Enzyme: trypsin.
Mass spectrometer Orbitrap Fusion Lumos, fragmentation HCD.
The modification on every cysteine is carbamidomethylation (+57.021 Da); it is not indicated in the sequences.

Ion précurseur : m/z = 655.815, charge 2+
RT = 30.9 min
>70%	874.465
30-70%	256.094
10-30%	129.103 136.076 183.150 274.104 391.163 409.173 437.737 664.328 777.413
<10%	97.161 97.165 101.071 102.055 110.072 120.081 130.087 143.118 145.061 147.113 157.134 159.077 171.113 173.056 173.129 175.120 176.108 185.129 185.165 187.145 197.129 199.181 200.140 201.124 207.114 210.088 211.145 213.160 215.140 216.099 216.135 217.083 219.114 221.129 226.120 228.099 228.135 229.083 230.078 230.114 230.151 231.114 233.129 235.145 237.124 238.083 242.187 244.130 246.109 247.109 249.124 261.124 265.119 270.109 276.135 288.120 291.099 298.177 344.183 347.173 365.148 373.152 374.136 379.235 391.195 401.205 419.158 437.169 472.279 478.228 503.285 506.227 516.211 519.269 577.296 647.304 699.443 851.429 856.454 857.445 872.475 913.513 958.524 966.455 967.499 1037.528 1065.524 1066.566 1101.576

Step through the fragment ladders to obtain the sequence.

Given a precursor m/z of 655.815 and a charge of 2+, the neutral mass equals 1309.615 Da.

Reading the y ions from the C-terminus, with water plus a proton (19.018) as the start:
y1 175.120: +156.102 = R
y3 391.195: +216.075 = perhaps D + T, or E + S (order unknown)
y4 478.228: +87.033 = S
y5 577.296: +99.068 = V
y6 664.328: +87.032 = S
y7 777.413: +113.085 = L/I
y8 874.465: +97.052 = P
y9 1037.528: +163.063 = Y
From the final y ion to the whole peptide (MH+): 273.09 = perhaps C(+57.02) + L/I, or S + W (order unknown)

b ladder (N-terminus first), start = proton (1.007):
b2 173.056: +172.049 = perhaps D + G (order unknown)
b3 274.104: +101.048 = T
b4 437.169: +163.065 = Y
b6 647.304: +210.135 = perhaps L/I + P (order unknown)

That gives (172.049 Da)TYPLSVS(216.075 Da)R; these steps do not settle the rest. Leu and Ile weigh the same, so both are written L.

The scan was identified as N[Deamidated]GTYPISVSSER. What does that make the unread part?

Gap 172.049 -> N[Deamidated]G (172.048)
Gap 216.075 -> SE (216.075)
Total: 1309.615 Da calculated, 1309.615 Da from the precursor.

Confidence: confident, 99%
Ion assignments:
immonium E 102.055
immonium Y 136.076
a2 145.061
internal GT 159.077
b2 173.056
internal IS-CO 173.129
y1 175.120
internal PI-CO 183.150
internal IS 201.124
internal PI 211.145
internal SE 217.083
internal YP-CO 233.129
internal TY-CO 237.124
a3 246.109
internal TY-H2O 247.109
b3-H2O 256.094
internal YP 261.124
internal TY 265.119
b3 274.104
internal PIS 298.177
y3 391.195
a4 409.173
b4-H2O 419.158
b4 437.169
y8²⁺ 437.737
y4 478.228
b5-H2O 516.211
y9²⁺ 519.269
y5 577.296
b6 647.304
y6 664.328
y7 777.413
y8-H2O 856.454
y8-NH3 857.445
y8 874.465
y9 1037.528